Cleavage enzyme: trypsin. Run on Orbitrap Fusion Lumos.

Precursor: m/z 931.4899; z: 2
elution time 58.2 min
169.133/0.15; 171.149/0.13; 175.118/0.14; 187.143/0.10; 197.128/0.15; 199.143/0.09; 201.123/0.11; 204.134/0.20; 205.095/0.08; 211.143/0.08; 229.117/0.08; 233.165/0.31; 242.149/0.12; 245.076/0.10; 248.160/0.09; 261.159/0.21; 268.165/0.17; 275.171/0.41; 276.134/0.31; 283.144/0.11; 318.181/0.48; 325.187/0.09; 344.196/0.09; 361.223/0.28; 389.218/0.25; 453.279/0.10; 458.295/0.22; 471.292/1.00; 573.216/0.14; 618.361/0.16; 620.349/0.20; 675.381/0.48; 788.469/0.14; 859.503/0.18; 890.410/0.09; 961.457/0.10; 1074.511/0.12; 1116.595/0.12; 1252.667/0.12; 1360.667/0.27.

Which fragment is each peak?
y2 +GK (204.134), y3 +A (275.171), y5 +PV (471.292), y6 +F (618.361), y7 +G (675.381), y8 +I (788.469), y9 +A (859.503), y11 +EQ (1116.595), y13 +DE (1360.667), b2 +IF (261.159), b3 +G (318.181), b4 +A (389.218), b10 (1074.511), a2 (233.165), a4 (361.223), int PV-28 (169.133), int PV (197.128), int ID-28 (201.123), int FG (205.095), int ID (229.117), int GAI (242.149), int DE (245.076), int PVA (268.165), int FGA (276.134), int PVAG (325.187), int FPV (344.196)

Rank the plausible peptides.
1. IFGAIDEEQAIGFPVAGK: near certain

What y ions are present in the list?
y2, y3, y5, y6, y7, y8, y9, y11 and y13.

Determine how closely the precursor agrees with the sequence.
Theoretical m/z = 931.4884, thus error = +1.7 ppm.

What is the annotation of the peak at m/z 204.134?
The peak at m/z 204.134 is assigned to y2, which represents the last 2 residues (GK), charge 1+.